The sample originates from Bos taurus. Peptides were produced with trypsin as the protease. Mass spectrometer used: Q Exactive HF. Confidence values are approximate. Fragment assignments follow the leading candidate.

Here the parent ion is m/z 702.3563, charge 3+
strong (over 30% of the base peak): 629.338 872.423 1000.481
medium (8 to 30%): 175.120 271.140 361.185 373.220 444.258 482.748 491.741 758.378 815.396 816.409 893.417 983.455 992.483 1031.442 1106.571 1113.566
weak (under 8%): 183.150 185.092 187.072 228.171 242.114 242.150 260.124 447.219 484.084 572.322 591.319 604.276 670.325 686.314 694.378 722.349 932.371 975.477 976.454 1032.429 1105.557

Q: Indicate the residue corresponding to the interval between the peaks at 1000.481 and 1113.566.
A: Spacing 113.085 -> leucine or isoleucine (L/I), residue mass 113.084.

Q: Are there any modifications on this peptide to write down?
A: The answer is no.

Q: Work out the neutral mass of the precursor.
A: Applying (m/z − 1.00728) × 3 yields 2104.047 Da.

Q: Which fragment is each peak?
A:
y1 +R: 175.12
y3 +PT: 373.22
y4 +A: 444.26
y5 +Q: 572.32
y6 +G: 629.34
y7 +E: 758.38
y8 +G: 815.40
y9 +G: 872.42
y10 +Q: 1000.48
y11 +L: 1113.57
b2 +VK: 228.17
b5 +EAY: 591.32
b6 +M: 722.35
b8 +GN: 893.42
b8^2: 447.22
b9 +V: 992.48
b10 +L: 1105.56
y10-17: 983.46
y10-18^2: 491.74
b9-17: 975.48
int(GE): 187.07
int(LQ): 242.15
int(GNV): 271.14

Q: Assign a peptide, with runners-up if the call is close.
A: VKEAYMGNVLQGGEGQAPTR
Reliability: 0.99
Close rivals: n/a

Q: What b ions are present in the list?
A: b2, b5, b6, b8, b9 and b10.

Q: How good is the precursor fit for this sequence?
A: +4.7 ppm, based on a calculated m/z of 702.3530.